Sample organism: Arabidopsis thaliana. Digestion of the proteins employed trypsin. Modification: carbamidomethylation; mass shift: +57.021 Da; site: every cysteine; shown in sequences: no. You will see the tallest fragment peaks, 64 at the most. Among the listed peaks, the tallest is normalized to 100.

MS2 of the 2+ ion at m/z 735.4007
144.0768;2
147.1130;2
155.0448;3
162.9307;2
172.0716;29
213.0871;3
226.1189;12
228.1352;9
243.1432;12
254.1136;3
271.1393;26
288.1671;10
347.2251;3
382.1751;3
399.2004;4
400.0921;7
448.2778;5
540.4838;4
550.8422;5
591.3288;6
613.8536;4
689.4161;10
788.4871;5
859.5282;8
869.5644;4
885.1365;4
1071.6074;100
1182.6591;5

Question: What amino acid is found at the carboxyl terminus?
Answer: K, that is, lysine.

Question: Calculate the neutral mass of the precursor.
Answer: 1468.787 Da = 2 × (m/z − 1.00728).

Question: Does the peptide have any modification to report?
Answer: The answer is no.

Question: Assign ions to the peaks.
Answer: 144.0768 a(2) | 147.1130 y(1) | 155.0448 b(2)-NH3 | 172.0716 b(2) | 213.0871 internal-PD | 226.1189 internal-QP | 228.1352 internal-VQ | 243.1432 a(3) | 254.1136 b(3)-NH3 | 271.1393 b(3) | 347.2251 y(3) | 382.1751 b(4)-NH3 | 399.2004 b(4) | 448.2778 y(4) | 591.3288 y(11)-H2O++ | 689.4161 y(6) | 788.4871 y(7) | 859.5282 y(8) | 1071.6074 y(10)

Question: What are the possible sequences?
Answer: GNVQPDAVLQTVTK 99%

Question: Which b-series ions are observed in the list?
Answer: b2, b3 and b4.